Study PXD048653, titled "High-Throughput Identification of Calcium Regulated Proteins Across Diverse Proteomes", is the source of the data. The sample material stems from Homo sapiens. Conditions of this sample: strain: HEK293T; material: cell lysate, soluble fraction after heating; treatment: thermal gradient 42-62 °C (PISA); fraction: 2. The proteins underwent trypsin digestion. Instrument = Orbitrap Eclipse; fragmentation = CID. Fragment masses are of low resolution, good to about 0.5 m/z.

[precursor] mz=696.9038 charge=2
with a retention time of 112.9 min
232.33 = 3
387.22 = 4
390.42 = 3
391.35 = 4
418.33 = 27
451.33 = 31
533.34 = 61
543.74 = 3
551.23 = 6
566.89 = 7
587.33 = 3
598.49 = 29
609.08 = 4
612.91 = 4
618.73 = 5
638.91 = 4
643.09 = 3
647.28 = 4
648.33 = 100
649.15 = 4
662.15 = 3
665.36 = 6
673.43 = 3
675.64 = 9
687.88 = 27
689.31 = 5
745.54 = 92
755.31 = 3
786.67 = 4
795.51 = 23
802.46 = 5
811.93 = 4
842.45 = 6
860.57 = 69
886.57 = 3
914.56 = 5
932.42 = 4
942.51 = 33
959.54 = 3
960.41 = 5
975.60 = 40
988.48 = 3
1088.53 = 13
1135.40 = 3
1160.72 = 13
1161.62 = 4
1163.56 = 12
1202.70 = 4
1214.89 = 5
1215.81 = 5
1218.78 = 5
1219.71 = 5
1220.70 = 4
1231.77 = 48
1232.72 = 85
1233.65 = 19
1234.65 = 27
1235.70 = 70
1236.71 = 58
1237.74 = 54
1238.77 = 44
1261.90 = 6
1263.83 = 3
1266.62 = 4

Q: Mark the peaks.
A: y(6)+ (860.57), b(2)+ (533.34), y(7)+ (975.60), b(5)+ (942.51), y(3)+ (451.33), precursor-H2O++ (687.88), b(1)+ (418.33), y(6)-H2O+ (842.45), b(7)+ (1218.78), b(4)+ (786.67), a(1)+ (390.42)

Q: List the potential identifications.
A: (+304.21)-LDRPRFER [95%]